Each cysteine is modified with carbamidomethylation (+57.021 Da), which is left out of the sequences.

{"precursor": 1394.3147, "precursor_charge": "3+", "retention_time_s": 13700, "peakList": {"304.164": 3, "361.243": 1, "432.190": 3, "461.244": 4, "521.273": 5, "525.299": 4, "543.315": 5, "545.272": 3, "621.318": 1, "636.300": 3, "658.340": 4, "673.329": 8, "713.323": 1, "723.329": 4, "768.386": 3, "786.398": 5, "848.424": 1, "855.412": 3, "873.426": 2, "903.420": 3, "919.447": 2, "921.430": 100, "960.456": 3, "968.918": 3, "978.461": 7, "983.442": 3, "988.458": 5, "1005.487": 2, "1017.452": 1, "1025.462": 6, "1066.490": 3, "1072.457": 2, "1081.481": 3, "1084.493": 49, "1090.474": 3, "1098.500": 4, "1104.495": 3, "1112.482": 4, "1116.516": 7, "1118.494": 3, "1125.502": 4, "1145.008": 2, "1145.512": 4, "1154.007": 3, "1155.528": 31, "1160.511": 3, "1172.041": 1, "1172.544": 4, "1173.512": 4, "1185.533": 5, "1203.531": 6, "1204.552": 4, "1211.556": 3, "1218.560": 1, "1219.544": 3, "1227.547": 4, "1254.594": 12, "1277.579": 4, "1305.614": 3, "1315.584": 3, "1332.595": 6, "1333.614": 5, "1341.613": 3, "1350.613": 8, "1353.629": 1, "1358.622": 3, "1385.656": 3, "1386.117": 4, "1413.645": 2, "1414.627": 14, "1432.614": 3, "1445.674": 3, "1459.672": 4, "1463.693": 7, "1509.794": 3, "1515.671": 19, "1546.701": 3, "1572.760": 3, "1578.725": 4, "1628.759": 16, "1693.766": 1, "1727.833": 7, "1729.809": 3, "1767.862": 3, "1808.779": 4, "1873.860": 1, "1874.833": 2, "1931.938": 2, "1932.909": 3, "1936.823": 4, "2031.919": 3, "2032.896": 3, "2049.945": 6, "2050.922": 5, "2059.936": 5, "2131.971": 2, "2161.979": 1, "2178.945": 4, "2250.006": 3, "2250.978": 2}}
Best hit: ITAGTVDQSDQSFLDDDQIEAGFVLTCVAYPTSDCTIK
Est. probability: 99%
Modifications: only the fixed ones
Formula: C179H278N44O67S2
Theoretical neutral mass: 4179.9140 Da
Matched intensity: 69%
Residues the ladder does not order: I1-V6, G22-F23, P31-T32, T36-K38
What each peak is:
int(GFV)	304.164
y3	361.243
int(TCVA)	432.190
y4	521.273
b6-H2O	525.299
b6	543.315
y5	636.300
b7	658.340
y6	723.329
b8-H2O	768.386
b8	786.398
b9-H2O	855.412
b9	873.426
y8-H2O	903.420
y8	921.430
a10	960.456
b10	988.458
y19 2+	1066.490
y9	1084.493
b11-H2O	1098.500
b11	1116.516
y10	1155.528
b12-H2O	1185.533
b12	1203.531
y11	1254.594
b13-H2O	1332.595
b13	1350.613
y12	1414.627
b14-H2O	1445.674
b14	1463.693
y13	1515.671
b15	1578.725
y14	1628.759
b16	1693.766
y15	1727.833
b17	1808.779
y17	1931.938
b18	1936.823
b19-H2O	2031.919
b19-NH3	2032.896
b19	2049.945
y19	2131.971
b20	2178.945
b21	2250.006

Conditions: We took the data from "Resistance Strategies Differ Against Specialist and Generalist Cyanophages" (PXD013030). Recorded for this sample: organism: Synechococcus; treatment: cyanophage infection. Proteins were digested with trypsin. Note that the data were acquired on Q Exactive with HCD fragmentation.